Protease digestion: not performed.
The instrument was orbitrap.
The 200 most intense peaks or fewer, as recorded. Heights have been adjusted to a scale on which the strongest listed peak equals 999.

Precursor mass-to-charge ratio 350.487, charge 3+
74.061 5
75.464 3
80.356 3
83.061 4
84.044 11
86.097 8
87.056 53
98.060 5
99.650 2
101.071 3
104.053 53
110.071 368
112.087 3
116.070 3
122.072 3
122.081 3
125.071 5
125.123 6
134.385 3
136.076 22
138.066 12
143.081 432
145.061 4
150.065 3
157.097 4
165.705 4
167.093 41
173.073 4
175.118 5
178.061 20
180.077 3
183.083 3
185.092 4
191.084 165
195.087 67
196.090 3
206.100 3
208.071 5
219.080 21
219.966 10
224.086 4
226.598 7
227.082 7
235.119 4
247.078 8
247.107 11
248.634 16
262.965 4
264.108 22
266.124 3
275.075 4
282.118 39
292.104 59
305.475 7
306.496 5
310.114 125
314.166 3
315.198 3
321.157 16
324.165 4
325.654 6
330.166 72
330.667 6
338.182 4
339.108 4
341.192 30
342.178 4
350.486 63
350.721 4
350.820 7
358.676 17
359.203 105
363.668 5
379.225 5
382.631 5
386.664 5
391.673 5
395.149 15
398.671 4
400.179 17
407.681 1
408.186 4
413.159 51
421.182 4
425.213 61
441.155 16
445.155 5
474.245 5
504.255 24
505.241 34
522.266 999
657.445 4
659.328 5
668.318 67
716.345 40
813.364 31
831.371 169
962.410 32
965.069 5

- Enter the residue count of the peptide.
  It contains 9 residues.

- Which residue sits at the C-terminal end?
  The residue is tyrosine (Y).

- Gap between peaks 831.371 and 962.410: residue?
  gap=131.039; residue=methionine (M); residue mass=131.040

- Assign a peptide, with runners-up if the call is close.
  SMDGHPSRY [near certain]

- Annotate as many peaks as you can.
  y4 (522.266) | imm(H) (110.071) | y7 (831.371) | a2 (191.084) | internal-DGH (310.114) | y5(2+) (330.166) | internal-GH (195.087) | precursor(3+) (350.486) | y3 (425.213) | imm(M) (104.053) | internal-GH-CO (167.093) | y6 (716.345) | y4-NH3 (505.241) | y8 (962.410) | y7-H2O (813.364) | internal-PSR (341.192) | y4-H2O (504.255) | imm(Y) (136.076) | b2 (219.080) | y6(2+) (358.676) | y2-NH3 (321.157) | internal-MDGH (441.155) | precursor(3+)+i (350.820) | y5(2+)+i (330.667) | y5 (659.328) | internal-PS (185.092) | y3-NH3 (408.186) | internal-PS-CO (157.097) | y2 (338.182) | internal-HP (235.119) | internal-GH+i (196.090) | imm(R-NH3) (112.087) | y7-NH3(2+) (407.681)